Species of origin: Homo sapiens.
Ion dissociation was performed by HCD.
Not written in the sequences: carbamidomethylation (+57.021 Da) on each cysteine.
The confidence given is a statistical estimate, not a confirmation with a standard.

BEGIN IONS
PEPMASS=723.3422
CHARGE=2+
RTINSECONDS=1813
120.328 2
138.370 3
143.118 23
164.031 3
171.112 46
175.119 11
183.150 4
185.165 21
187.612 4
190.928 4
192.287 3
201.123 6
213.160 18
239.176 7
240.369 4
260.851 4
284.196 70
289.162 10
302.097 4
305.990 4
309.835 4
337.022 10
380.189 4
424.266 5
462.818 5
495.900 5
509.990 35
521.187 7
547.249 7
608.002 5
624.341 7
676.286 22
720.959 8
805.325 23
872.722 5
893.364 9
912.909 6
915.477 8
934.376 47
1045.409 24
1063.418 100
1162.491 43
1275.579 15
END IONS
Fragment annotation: y1 = 175.119 | y3 = 289.162 | y5 = 547.249 | y6 = 676.286 | y7 = 805.325 | y8 = 934.376 | y9 = 1063.418 | y10 = 1162.491 | y11 = 1275.579 | b2 = 171.112 | b3 = 284.196 | y9-H2O = 1045.409 | a2 = 143.118 | int(VL-CO) = 185.165 | int(VL) = 213.160
Sequence: AVLVEEEEEEGGR [near certain]
Mods: none | Matched intensity: 73% | Source protein: E3 ubiquitin-protein ligase TRIM33 (TRIM33, Q9UPN9) | Measured neutral mass: 1444.670 Da